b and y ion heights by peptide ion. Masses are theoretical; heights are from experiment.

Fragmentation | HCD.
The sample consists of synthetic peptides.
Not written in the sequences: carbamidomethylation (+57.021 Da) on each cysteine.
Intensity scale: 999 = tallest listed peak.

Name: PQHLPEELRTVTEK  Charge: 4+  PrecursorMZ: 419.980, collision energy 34
#1 147.113 | 285 (y1)
#2 182.092 | 124 (b3^2)
#3 226.119 | 151 (b2)
#4 238.634 | 41 (b4^2)
#5 276.155 | 82 (y2)
#6 287.161 | 9 (b5^2)
#7 351.682 | 27 (b6^2)
#8 363.178 | 999 (b3)
#9 377.203 | 115 (y3)
#10 401.216 | 321 (b10^3)
#11 401.219 | 321 (y10^3)
#12 423.756 | 147 (y7^2)
#13 476.262 | 187 (b4)
#14 476.271 | 187 (y4)
#15 484.600 | 16 (y12^3)
#16 488.277 | 136 (y8^2)
#17 552.798 | 275 (y9^2)
#18 577.319 | 26 (y5)
#19 601.320 | 704 (b10^2)
#20 601.325 | 704 (y10^2)
#21 650.854 | 17 (b11^2)
#22 657.867 | 49 (y11^2)
#23 701.378 | 30 (b12^2)
#24 733.420 | 26 (y6)
#25 846.504 | 45 (y7)
#26 975.547 | 72 (y8)
#27 1104.589 | 88 (y9)

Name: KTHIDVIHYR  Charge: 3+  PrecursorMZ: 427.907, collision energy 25
#1 175.119 | 94 (y1)
#2 230.150 | 86 (b2)
#3 238.124 | 426 (y3^2)
#4 240.650 | 11 (b4^2)
#5 294.666 | 220 (y4^2)
#6 298.164 | 179 (b5^2)
#7 338.182 | 330 (y2)
#8 344.200 | 396 (y5^2)
#9 347.698 | 190 (b6^2)
#10 367.209 | 91 (b3)
#11 401.714 | 107 (y6^2)
#12 404.240 | 130 (b7^2)
#13 458.256 | 209 (y7^2)
#14 472.769 | 101 (b8^2)
#15 475.241 | 999 (y3)
#16 480.293 | 23 (b4)
#17 526.785 | 838 (y8^2)
#18 577.309 | 906 (y9^2)
#19 588.325 | 230 (y4)
#20 595.320 | 190 (b5)
#21 687.394 | 102 (y5)
#22 694.388 | 237 (b6)
#23 802.421 | 211 (y6)
#24 807.472 | 72 (b7)
#25 915.505 | 146 (y7)

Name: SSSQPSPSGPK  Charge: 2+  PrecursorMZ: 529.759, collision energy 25
#1 175.071 | 99 (b2)
#2 301.187 | 26 (y3)
#3 335.182 | 33 (y7^2)
#4 390.162 | 135 (b4)
#5 442.727 | 31 (y9^2)
#6 485.272 | 19 (y5)
#7 669.357 | 999 (y7)
#8 797.415 | 22 (y8)
#9 884.447 | 27 (y9)

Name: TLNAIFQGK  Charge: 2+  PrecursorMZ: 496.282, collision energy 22
#1 147.113 | 3 (y1)
#2 204.134 | 41 (y2)
#3 215.139 | 428 (b2)
#4 329.182 | 77 (b3)
#5 332.193 | 31 (y3)
#6 332.195 | 31 (y6^2)
#7 389.216 | 69 (y7^2)
#8 400.219 | 96 (b4)
#9 445.758 | 32 (y8^2)
#10 479.261 | 194 (y4)
#11 513.303 | 34 (b5)
#12 592.345 | 168 (y5)
#13 660.372 | 9 (b6)
#14 663.382 | 173 (y6)
#15 777.425 | 999 (y7)
#16 788.430 | 13 (b7)
#17 845.452 | 2 (b8)
#18 890.509 | 11 (y8)

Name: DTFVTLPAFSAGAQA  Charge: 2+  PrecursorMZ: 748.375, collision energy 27
#1 218.114 | 226 (y2)
#2 364.150 | 308 (b3)
#3 463.219 | 250 (b4)
#4 504.241 | 114 (y6)
#5 564.266 | 237 (b5)
#6 651.310 | 102 (y7)
#7 677.350 | 194 (b6)
#8 819.400 | 999 (y9)
#9 932.484 | 141 (y10)

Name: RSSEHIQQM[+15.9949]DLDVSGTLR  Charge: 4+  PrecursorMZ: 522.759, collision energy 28
#1 175.119 | 64 (y1)
#2 267.156 | 36 (y5^2)
#3 316.690 | 40 (y6^2)
#4 371.842 | 67 (b9^3)
#5 389.251 | 58 (y3)
#6 410.184 | 136 (b10^3)
#7 419.712 | 73 (b7^2)
#8 446.272 | 363 (y4)
#9 460.215 | 43 (b4)
#10 483.741 | 175 (b8^2)
#11 486.221 | 59 (b12^3)
#12 533.304 | 867 (y5)
#13 557.259 | 163 (b9^2)
#14 597.274 | 56 (b5)
#15 614.772 | 978 (b10^2)
#16 632.373 | 201 (y6)
#17 671.314 | 187 (b11^2)
#18 689.835 | 164 (y12^2)
#19 710.358 | 120 (b6)
#20 728.828 | 999 (b12^2)
#21 746.377 | 23 (y13^2)
#22 747.400 | 304 (y7)
#23 778.362 | 61 (b13^2)
#24 838.417 | 79 (b7)
#25 966.460 | 23 (y17^2)

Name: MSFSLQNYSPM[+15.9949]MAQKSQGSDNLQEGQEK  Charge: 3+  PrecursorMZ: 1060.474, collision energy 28
#1 147.113 | 161 (y1)
#2 219.080 | 215 (b2)
#3 366.148 | 144 (b3)
#4 453.180 | 139 (b4)
#5 461.235 | 520 (y4)
#6 566.264 | 104 (b5)
#7 590.278 | 315 (y5)
#8 694.323 | 150 (b6)
#9 718.337 | 203 (y6)
#10 774.368 | 229 (y14^2)
#11 831.421 | 179 (y7)
#12 945.464 | 363 (y8)
#13 1061.481 | 999 (y19^2)
#14 1104.997 | 522 (y20^2)
#15 1186.528 | 278 (y21^2)
#16 1204.544 | 300 (y11)
#17 1243.550 | 278 (y22^2)
#18 1307.579 | 214 (y23^2)
#19 1332.603 | 226 (y12)
#20 1407.637 | 124 (y25^2)
#21 1419.635 | 355 (y13)